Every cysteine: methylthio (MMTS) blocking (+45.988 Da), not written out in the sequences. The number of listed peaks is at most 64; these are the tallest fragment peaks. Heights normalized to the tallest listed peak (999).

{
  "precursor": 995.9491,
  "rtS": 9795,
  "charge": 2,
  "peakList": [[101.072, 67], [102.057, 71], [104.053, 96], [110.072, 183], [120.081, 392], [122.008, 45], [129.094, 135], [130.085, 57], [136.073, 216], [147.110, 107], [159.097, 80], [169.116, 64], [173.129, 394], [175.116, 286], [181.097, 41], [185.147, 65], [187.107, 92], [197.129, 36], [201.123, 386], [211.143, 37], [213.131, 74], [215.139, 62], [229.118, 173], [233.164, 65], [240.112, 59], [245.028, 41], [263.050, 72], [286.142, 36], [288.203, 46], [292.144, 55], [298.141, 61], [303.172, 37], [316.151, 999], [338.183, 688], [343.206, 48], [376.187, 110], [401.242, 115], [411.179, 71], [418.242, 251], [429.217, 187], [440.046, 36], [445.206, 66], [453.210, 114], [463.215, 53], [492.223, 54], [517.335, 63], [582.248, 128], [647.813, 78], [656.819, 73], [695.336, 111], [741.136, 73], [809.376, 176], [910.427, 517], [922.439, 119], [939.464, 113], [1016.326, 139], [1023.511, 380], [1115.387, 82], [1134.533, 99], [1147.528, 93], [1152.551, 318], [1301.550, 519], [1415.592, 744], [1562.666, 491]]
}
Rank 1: SLDLFNCEITNLEDYR [99%]
Formula: C85H131N21O30S2; Explained intensity: 67%; Bonds covered: 14 of 15; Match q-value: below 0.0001; Measured neutral mass: 1989.884 Da
Assignments: 120.081 -> Imm-F | 173.129 -> a2 | 175.116 -> y1 | 197.129 -> internal IT-H2O | 201.123 -> b2 | 215.139 -> internal IT | 229.118 -> internal LD | 298.141 -> b3-H2O | 316.151 -> b3 | 338.183 -> y2 | 376.187 -> internal DLF | 453.210 -> y3 | 582.248 -> y4 | 695.336 -> y5 | 809.376 -> y6 | 910.427 -> y7 | 1023.511 -> y8 | 1134.533 -> y9-H2O | 1152.551 -> y9 | 1301.550 -> y10 | 1415.592 -> y11 | 1562.666 -> y12

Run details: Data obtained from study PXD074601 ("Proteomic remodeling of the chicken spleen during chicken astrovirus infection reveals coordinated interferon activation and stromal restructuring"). Species of origin: Gallus gallus. Conditions of this sample: strain: specific-pathogen-free White Leghorn; material: spleen; time: 4 days post-infection. Digestion was done with trypsin. The mass spectrometer used for acquisition was Q Exactive.